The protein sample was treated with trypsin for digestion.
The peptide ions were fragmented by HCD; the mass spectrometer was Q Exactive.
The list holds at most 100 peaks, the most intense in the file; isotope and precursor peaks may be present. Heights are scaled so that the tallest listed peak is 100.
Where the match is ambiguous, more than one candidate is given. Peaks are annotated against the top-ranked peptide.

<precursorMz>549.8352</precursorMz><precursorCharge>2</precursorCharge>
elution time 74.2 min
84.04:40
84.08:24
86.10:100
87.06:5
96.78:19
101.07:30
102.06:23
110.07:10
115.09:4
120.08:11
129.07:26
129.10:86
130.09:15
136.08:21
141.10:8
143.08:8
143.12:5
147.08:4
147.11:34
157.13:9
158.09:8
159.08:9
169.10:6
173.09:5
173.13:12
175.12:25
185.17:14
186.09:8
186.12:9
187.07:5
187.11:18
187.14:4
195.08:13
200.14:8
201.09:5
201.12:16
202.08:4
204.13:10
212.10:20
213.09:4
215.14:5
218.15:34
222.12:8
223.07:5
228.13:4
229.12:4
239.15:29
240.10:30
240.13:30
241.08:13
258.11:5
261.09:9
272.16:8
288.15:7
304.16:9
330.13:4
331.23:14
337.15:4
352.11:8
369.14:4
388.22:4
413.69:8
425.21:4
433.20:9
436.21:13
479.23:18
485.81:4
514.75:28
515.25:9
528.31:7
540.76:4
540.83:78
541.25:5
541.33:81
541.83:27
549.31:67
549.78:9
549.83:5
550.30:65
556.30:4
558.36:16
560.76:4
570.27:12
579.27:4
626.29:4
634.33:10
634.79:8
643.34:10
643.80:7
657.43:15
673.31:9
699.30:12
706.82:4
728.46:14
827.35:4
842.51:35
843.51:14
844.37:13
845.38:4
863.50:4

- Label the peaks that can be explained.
  84.04 imm Q-17
84.08 imm K-17
86.10 imm L/I
87.06 imm N
101.07 a1
129.10 y1-18
130.09 y1-17
147.11 y1
200.14 y2-18
201.12 y2-17
218.15 y2
239.15 b2-18
240.13 b2-17
331.23 y3
425.21 b4-17
485.81 y9^2+
540.83 precursor-18^2+
541.33 precursor-18^2+ iso1
541.83 precursor-18^2+ iso2
549.83 precursor^2+
558.36 y5
657.43 y6
728.46 y7
842.51 y8
843.51 y8 iso1
863.50 b8-18

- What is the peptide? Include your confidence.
  1. QKNAVNILAK	0.99

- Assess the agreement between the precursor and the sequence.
  The calculated m/z equals 549.8351; accordingly, the error equals +0.1 ppm.

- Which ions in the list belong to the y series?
  y1, y2, y3, y5, y6, y7, y8 and y9.